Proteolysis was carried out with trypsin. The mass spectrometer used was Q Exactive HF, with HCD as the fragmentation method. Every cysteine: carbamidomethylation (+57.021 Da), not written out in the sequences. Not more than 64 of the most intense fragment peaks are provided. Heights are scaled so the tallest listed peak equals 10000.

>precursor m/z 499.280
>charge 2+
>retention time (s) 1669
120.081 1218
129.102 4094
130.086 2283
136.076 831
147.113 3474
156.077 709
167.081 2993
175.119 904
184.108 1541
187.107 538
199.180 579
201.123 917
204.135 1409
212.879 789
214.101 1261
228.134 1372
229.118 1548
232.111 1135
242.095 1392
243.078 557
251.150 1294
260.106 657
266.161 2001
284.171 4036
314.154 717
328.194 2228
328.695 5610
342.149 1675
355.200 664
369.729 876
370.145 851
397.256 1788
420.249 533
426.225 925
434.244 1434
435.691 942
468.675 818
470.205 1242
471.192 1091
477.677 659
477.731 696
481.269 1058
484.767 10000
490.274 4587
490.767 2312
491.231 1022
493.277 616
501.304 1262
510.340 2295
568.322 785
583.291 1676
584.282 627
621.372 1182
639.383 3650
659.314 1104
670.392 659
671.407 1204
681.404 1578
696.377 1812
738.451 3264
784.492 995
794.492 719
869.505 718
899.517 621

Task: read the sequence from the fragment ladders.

With a charge of 2+, the precursor at m/z 499.280 amounts to 996.545 Da as a neutral molecule.

y ions in order from the C-terminus, measured from water plus a proton (19.018):
y1 147.113: +128.095 = K
y2 284.171: +137.058 = H
y3 397.256: +113.085 = L/I
y4 510.340: +113.084 = L/I
y5 639.383: +129.043 = E
y6 738.451: +99.068 = V
From the end of the y ladder to the whole peptide (MH+): 259.10 = a gap, perhaps C(+57.02) + V, or M + Q

The steps fix <gap 259.10>VELLHK, where a mass stands for residues that they leave open. I and L are not distinguished.

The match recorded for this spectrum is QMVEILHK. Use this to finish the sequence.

QM accounts for the 259.10 gap (calc. 259.099).
Peptide mass: 996.543 Da (calculated).

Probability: 99%
Interpreted peaks:
mz,ion
147.11,y1
284.17,y2
397.26,y3
510.34,y4
639.38,y5
738.45,y6
369.73,y6++
260.11,b2
426.23,b7++
129.10,y1-H2O
130.09,y1-NH3
266.16,y2-H2O
621.37,y5-H2O
242.10,b2-H2O
243.08,b2-NH3
342.15,b3-NH3
470.21,b4-H2O
471.19,b4-NH3
583.29,b5-H2O
696.38,b6-H2O
232.11,a2
490.27,precursor-H2O++
490.77,precursor-NH3++
201.12,int. VE-CO
229.12,int. VE
251.15,int. LH
493.28,int. EILH